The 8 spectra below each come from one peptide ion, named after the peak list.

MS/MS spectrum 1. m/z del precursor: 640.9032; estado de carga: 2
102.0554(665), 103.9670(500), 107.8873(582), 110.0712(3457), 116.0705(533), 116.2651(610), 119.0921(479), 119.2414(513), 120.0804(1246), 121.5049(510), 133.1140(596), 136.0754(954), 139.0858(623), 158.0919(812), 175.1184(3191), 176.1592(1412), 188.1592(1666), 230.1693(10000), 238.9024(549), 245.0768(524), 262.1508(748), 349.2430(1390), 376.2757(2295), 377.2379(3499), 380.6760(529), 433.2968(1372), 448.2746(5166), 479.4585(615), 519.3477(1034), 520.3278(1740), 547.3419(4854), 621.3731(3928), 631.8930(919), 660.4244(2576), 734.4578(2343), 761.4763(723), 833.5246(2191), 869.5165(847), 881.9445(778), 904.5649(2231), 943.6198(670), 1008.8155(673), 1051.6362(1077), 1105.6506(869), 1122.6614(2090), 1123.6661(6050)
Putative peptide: (tmt)-FAVITSGK(tmt)
Certainty: 99%
Share of listed intensity explained: 59% | Bond coverage: 7 of 7 | Residues the ladder does not order: none
Peak annotations: 120.0804 -> F immonium, 230.1693 -> intact tag, 349.2430 -> a1, 376.2757 -> y1, 377.2379 -> b1, 433.2968 -> y2, 448.2746 -> b2, 519.3477 -> a3, 520.3278 -> y3, 547.3419 -> b3, 621.3731 -> y4, 631.8930 -> precursor-H2O²⁺, 660.4244 -> b4, 734.4578 -> y5, 761.4763 -> b5, 833.5246 -> y6, 904.5649 -> y7

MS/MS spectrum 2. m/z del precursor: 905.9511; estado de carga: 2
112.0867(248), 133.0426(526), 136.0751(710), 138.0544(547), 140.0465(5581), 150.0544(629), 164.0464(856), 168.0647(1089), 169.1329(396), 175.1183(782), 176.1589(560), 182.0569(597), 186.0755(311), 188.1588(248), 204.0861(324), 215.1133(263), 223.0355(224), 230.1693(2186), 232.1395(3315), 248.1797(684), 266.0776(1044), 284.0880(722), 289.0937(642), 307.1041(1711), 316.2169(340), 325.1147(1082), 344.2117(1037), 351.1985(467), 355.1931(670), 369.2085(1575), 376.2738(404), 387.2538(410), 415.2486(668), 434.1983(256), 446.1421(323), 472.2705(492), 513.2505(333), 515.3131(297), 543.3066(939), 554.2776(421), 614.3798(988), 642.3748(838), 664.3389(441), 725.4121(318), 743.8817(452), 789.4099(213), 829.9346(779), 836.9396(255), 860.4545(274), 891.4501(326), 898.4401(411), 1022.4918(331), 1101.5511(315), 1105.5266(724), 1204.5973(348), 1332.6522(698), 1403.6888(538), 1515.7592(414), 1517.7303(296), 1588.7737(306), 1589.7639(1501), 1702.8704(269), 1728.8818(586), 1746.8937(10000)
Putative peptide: (tmt)-NAGAVM(ox)MSGTIVSDGR
Certainty: 99%
Share of listed intensity explained: 31% | Bond coverage: 10 of 15 | Residues the ladder does not order: S8-V12, S13-D14
Peak annotations: 112.0867 -> R-NH3 immonium, 175.1183 -> y1, 215.1133 -> y2-NH3, 230.1693 -> intact tag, 232.1395 -> y2, 316.2169 -> a1, 344.2117 -> b1, 387.2538 -> a2, 415.2486 -> b2, 434.1983 -> y4, 472.2705 -> b3, 515.3131 -> a4, 543.3066 -> b4, 614.3798 -> a5, 642.3748 -> b5, 725.4121 -> b6-CH4SO, 789.4099 -> b6, 891.4501 -> y9, 1022.4918 -> y10, 1101.5511 -> b10-CH4SO, 1105.5266 -> y11-CH4SO, 1204.5973 -> y12-CH4SO, 1332.6522 -> y14-CH4SO, 1403.6888 -> y15-CH4SO, 1515.7592 -> b14-CH4SO

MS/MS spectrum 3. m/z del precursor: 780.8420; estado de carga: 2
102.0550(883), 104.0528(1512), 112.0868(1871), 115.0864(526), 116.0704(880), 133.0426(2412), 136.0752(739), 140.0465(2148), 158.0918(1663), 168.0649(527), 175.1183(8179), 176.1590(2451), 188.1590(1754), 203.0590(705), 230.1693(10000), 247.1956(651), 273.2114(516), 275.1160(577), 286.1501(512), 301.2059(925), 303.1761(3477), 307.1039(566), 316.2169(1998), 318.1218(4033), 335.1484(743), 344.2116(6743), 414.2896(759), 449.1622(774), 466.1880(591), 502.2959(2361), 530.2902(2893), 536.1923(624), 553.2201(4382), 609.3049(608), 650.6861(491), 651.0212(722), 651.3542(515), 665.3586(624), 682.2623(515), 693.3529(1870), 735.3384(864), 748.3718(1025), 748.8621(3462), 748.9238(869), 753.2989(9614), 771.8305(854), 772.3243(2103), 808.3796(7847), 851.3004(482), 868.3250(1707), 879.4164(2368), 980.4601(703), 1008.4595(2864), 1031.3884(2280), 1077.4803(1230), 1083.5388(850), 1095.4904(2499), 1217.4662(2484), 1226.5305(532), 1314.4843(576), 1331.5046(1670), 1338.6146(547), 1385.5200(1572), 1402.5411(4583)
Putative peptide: (tmt)-NWYDAESMC(cam)R
Certainty: 99%
Share of listed intensity explained: 72% | Bond coverage: 9 of 9 | Residues the ladder does not order: none
Peak annotations: 102.0550 -> E immonium, 104.0528 -> M immonium, 112.0868 -> R-NH3 immonium, 133.0426 -> C(cam) immonium, 136.0752 -> Y immonium, 158.0918 -> y1-NH3, 175.1183 -> y1, 230.1693 -> intact tag, 316.2169 -> a1, 318.1218 -> y2-NH3, 335.1484 -> y2, 344.2116 -> b1, 449.1622 -> y3-NH3, 466.1880 -> y3, 502.2959 -> a2, 530.2902 -> b2, 536.1923 -> y4-NH3, 553.2201 -> y4, 665.3586 -> a3, 682.2623 -> y5, 693.3529 -> b3, 753.2989 -> y6, 771.8305 -> precursor-H2O²⁺, 772.3243 -> precursor-NH3²⁺, 808.3796 -> b4, 851.3004 -> y7-NH3, 868.3250 -> y7, 879.4164 -> b5, 980.4601 -> a6, 1008.4595 -> b6, 1031.3884 -> y8, 1077.4803 -> b7-H2O, 1095.4904 -> b7, 1217.4662 -> y9, 1226.5305 -> b8

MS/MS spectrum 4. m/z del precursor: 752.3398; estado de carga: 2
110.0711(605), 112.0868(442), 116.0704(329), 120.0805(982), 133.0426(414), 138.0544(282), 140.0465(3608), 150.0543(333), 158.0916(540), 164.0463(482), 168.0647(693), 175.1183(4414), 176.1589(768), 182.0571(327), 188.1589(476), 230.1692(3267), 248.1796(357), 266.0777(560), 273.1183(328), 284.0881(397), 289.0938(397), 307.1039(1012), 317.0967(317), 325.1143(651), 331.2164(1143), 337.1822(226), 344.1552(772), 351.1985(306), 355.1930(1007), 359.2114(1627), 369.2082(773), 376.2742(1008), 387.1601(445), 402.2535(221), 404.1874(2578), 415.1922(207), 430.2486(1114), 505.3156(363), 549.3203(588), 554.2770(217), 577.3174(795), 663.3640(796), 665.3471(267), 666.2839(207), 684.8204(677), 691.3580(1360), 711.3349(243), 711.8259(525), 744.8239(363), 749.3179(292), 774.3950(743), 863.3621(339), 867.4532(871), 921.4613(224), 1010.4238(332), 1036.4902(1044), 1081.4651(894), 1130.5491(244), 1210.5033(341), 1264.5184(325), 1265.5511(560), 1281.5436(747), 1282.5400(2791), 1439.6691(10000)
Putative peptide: (tmt)-EAFNM(ox)FDNDR
Certainty: 99%
Share of listed intensity explained: 42% | Bond coverage: 7 of 9 | Residues the ladder does not order: F6-D7, N8-D9
Peak annotations: 112.0868 -> R-NH3 immonium, 120.0805 -> F immonium, 158.0916 -> y1-NH3, 175.1183 -> y1, 230.1692 -> intact tag, 273.1183 -> y2-NH3, 331.2164 -> a1, 359.2114 -> b1, 387.1601 -> y3-NH3, 402.2535 -> a2, 404.1874 -> y3, 430.2486 -> b2, 549.3203 -> a3, 577.3174 -> b3, 663.3640 -> a4, 666.2839 -> y5, 691.3580 -> b4, 749.3179 -> y6-CH4SO, 774.3950 -> b5-CH4SO, 863.3621 -> y7-CH4SO, 921.4613 -> b6-CH4SO, 1010.4238 -> y8-CH4SO, 1036.4902 -> b7-CH4SO, 1081.4651 -> y9-CH4SO, 1265.5511 -> b9-CH4SO

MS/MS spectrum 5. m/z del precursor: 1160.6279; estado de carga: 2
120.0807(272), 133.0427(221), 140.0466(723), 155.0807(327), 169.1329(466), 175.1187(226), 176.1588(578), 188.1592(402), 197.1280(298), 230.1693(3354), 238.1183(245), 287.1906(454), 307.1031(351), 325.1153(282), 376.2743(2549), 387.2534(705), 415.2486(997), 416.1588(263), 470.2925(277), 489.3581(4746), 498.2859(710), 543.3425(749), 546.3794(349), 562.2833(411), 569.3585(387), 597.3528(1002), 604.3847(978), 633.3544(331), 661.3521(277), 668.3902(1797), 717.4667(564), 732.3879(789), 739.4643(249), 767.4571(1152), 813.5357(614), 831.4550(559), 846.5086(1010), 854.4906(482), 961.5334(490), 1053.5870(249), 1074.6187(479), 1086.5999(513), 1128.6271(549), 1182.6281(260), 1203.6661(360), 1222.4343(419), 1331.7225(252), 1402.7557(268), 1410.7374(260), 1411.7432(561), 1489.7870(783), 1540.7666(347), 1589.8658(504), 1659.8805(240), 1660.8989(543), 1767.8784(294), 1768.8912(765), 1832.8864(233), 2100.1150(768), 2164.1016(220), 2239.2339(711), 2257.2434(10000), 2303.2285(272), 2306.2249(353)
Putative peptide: (tmt)-GQM(ox)VAVSAQELDELDLK(tmt)
Certainty: 99%
Share of listed intensity explained: 54% | Bond coverage: 16 of 16 | Residues the ladder does not order: none
Peak annotations: 230.1693 -> intact tag, 287.1906 -> b1, 376.2743 -> y1, 387.2534 -> a2, 415.2486 -> b2, 489.3581 -> y2, 498.2859 -> b3-CH4SO, 562.2833 -> b3, 597.3528 -> b4-CH4SO, 604.3847 -> y3, 633.3544 -> a4, 661.3521 -> b4, 668.3902 -> b5-CH4SO, 717.4667 -> y4, 732.3879 -> b5, 767.4571 -> b6-CH4SO, 831.4550 -> b6, 846.5086 -> y5, 854.4906 -> b7-CH4SO, 961.5334 -> y6, 1053.5870 -> b9-CH4SO, 1074.6187 -> y7, 1128.6271 -> precursor-CH4SO²⁺, 1182.6281 -> b10-CH4SO, 1203.6661 -> y8, 1331.7225 -> y9, 1402.7557 -> y10, 1410.7374 -> b12-CH4SO, 1489.7870 -> y11, 1659.8805 -> y13, 1767.8784 -> b15-CH4SO

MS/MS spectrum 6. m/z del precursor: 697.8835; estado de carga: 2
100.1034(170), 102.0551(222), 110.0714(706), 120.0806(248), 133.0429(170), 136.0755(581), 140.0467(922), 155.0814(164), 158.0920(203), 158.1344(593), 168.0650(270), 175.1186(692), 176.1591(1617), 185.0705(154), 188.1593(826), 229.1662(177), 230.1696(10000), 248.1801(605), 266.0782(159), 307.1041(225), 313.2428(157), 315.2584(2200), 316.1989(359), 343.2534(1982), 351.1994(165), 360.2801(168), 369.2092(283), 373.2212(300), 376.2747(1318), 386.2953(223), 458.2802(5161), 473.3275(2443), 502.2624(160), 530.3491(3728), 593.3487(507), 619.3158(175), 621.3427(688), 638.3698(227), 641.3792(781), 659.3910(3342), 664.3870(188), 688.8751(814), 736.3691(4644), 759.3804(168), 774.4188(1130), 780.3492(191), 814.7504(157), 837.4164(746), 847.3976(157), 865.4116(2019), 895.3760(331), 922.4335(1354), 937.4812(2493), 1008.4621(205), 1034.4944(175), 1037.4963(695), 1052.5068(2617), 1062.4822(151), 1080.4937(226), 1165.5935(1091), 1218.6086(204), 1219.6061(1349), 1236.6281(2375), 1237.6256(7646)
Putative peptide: (tmt)-IDYDEGPK(tmt)
Certainty: 99%
Share of listed intensity explained: 66% | Bond coverage: 7 of 7 | Residues the ladder does not order: none
Peak annotations: 102.0551 -> E immonium, 136.0755 -> Y immonium, 155.0814 -> internal GP, 230.1696 -> intact tag, 315.2584 -> a1, 343.2534 -> b1, 376.2747 -> y1, 458.2802 -> b2, 473.3275 -> y2, 530.3491 -> y3, 593.3487 -> a3, 621.3427 -> b3, 641.3792 -> y4-H2O, 659.3910 -> y4, 688.8751 -> precursor-H2O²⁺, 736.3691 -> b4, 774.4188 -> y5, 837.4164 -> a5, 847.3976 -> b5-H2O, 865.4116 -> b5, 922.4335 -> b6, 937.4812 -> y6, 1034.4944 -> y7-H2O, 1052.5068 -> y7

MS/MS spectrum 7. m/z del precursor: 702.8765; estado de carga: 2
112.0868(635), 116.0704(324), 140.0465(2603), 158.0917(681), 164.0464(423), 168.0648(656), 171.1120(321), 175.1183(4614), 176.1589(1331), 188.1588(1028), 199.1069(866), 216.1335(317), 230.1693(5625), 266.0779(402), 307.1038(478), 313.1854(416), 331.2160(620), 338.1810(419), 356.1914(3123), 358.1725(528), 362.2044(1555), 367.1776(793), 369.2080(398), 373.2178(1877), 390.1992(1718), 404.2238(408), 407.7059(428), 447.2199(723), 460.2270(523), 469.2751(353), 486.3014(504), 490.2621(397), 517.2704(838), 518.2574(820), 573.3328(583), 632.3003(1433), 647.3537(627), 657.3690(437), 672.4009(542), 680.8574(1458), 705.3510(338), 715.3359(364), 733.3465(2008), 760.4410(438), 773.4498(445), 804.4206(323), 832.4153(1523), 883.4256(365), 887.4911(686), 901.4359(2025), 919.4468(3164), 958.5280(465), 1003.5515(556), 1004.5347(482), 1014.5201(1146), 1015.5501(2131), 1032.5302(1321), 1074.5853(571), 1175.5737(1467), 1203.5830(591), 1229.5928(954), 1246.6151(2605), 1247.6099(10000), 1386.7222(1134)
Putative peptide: (tmt)-C(cam)GANTVSLPTR
Certainty: 99%
Share of listed intensity explained: 56% | Bond coverage: 9 of 10 | Residues the ladder does not order: P9-T10
Peak annotations: 112.0868 -> R-NH3 immonium, 158.0917 -> y1-NH3, 171.1120 -> internal PT-CO, 175.1183 -> y1, 199.1069 -> internal PT, 230.1693 -> intact tag, 356.1914 -> y3-NH3, 362.2044 -> a1, 373.2178 -> y3, 390.1992 -> b1, 447.2199 -> b2, 469.2751 -> y4-NH3, 486.3014 -> y4, 490.2621 -> a3, 518.2574 -> b3, 573.3328 -> y5, 632.3003 -> b4, 672.4009 -> y6, 705.3510 -> a5, 715.3359 -> b5-H2O, 733.3465 -> b5, 773.4498 -> y7, 804.4206 -> a6, 832.4153 -> b6, 887.4911 -> y8, 901.4359 -> b7-H2O, 919.4468 -> b7, 958.5280 -> y9, 1004.5347 -> a8, 1014.5201 -> b8-H2O, 1015.5501 -> y10, 1032.5302 -> b8

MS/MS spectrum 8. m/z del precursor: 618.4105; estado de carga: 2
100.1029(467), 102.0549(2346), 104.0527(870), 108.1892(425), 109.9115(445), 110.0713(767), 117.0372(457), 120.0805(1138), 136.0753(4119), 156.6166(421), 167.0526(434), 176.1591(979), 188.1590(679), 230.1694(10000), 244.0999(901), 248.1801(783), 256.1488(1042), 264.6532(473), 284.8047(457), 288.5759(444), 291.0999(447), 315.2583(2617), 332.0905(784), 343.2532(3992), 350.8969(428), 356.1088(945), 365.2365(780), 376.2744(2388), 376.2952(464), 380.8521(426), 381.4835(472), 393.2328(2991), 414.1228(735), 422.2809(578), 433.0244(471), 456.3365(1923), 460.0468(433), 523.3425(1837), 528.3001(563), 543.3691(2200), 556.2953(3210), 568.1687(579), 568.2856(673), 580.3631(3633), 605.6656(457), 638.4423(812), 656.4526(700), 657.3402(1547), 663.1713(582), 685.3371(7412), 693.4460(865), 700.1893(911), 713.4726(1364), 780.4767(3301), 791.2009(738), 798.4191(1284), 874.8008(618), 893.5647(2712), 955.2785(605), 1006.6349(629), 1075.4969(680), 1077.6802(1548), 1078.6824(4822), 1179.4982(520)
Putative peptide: (tmt)-IISIGFK(tmt)
Certainty: 99%
Share of listed intensity explained: 42% | Bond coverage: 6 of 6 | Residues the ladder does not order: none
Peak annotations: 120.0805 -> F immonium, 230.1694 -> intact tag, 315.2583 -> a1, 343.2532 -> b1, 376.2744 -> y1, 456.3365 -> b2, 523.3425 -> y2, 543.3691 -> b3, 580.3631 -> y3, 638.4423 -> b4-H2O, 656.4526 -> b4, 693.4460 -> y4, 713.4726 -> b5, 780.4767 -> y5, 893.5647 -> y6

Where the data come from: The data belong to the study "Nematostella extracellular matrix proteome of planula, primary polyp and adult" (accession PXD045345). The material is from Nematostella vectensis. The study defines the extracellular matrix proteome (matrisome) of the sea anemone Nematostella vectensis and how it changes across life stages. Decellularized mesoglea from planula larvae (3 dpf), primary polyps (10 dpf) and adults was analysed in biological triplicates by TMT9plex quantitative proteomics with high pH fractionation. The sample was digested using trypsin. Note that the instrument was Q Exactive.